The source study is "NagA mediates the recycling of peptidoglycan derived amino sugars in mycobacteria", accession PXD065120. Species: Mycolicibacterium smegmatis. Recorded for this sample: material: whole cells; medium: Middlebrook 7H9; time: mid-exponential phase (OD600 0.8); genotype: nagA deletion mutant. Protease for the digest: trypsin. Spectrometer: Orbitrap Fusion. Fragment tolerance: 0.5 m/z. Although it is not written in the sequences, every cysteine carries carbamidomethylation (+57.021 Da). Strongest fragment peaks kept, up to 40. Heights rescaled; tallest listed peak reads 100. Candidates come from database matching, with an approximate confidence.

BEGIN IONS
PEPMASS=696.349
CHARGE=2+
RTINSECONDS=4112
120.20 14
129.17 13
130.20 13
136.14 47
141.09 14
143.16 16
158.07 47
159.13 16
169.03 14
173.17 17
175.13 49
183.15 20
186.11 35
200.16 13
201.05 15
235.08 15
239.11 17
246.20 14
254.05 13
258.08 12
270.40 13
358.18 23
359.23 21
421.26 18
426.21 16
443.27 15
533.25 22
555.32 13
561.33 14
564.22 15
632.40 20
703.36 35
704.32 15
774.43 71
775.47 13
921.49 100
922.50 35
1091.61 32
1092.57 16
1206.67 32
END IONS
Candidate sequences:
* NADGLFAAVTQER (99%)
Cleavages seen: 9 of 12; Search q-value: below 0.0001; Source protein: Phosphoribosyl-AMP cyclohydrolase (hisI, A0QX88); Protein positions: 14-26; Species: Mycolicibacterium smegmatis; Measured neutral mass: 1390.683 Da; Order not shown by the fragments: N1-A2, T10-E12
Peak annotations: 120.20 -> immonium F | 158.07 -> a2 | 169.03 -> b2-NH3 | 175.13 -> y1 | 186.11 -> b2 | 358.18 -> b4 | 443.27 -> a5 | 533.25 -> y4 | 632.40 -> y5 | 703.36 -> y6 | 704.32 -> y6 isotope | 774.43 -> y7 | 775.47 -> y7 isotope | 921.49 -> y8 | 922.50 -> y8 isotope | 1091.61 -> y10 | 1092.57 -> y10 isotope | 1206.67 -> y11